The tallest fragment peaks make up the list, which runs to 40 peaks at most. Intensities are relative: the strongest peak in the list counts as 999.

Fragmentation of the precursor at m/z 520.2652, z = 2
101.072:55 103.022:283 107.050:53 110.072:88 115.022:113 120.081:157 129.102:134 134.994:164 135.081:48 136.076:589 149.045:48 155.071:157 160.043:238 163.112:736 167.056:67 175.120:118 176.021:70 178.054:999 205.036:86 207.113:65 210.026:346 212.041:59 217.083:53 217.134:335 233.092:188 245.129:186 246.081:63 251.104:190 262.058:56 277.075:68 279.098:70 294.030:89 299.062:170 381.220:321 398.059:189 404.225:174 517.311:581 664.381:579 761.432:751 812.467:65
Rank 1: YDPFLQTR
Confidence: near certain, 99%
Formula: C48H70N12O14
Calculated monoisotopic mass: 1038.5134 Da
Precursor error: +2.3 ppm
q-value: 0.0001
Order not shown by the fragments: Y1-D2, Q6-T7
Explained peaks:
101.072 55 imm. Q
103.022 283 ?
107.050 53 ?
110.072 88 ?
115.022 113 ?
120.081 157 imm. F
129.102 134 ?
134.994 164 ?
135.081 48 ?
136.076 589 imm. Y
149.045 48 ?
155.071 157 ?
160.043 238 ?
163.112 736 ?
167.056 67 ?
175.120 118 y1+
176.021 70 ?
178.054 999 ?
205.036 86 ?
207.113 65 ?
210.026 346 ?
212.041 59 ?
217.083 53 ?
217.134 335 int PF-CO
233.092 188 ?
245.129 186 int PF
246.081 63 ?
251.104 190 a2+
262.058 56 ?
277.075 68 ?
279.098 70 b2+
294.030 89 ?
299.062 170 ?
381.220 321 y6++
398.059 189 ?
404.225 174 y3+
517.311 581 y4+
664.381 579 y5+
761.432 751 y6+
812.467 65 ?

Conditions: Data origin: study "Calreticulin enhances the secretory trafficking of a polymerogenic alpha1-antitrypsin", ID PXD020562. Sample species: Homo sapiens. The sample: strain: Huh7.5; material: hepatoma cells; treatment: transfected with eYFP-ATZ; extract: GFP-Trap pull-down of eYFP-ATZ. The proteins had been digested by trypsin. Note that fragmentation was by HCD.